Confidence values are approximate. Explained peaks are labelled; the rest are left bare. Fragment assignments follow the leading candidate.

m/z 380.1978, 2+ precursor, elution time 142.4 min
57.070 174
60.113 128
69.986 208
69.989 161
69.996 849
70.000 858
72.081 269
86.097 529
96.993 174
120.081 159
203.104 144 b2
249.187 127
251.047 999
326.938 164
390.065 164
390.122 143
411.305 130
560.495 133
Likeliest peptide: TTPSEPK (possible, 60%)
Observed mass: 758.381 Da

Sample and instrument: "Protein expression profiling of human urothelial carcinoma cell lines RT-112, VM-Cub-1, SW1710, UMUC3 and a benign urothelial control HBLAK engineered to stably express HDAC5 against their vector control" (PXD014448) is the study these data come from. Derived from Homo sapiens. Sample conditions: strain: UM-UC-3; material: cultured cells; genotype: empty vector control; health: urothelial carcinoma; medium: DMEM GlutaMAX with 10% fetal calf serum. Protein cleavage by trypsin. The measurements used Q Exactive as the mass spectrometer and HCD for fragmentation.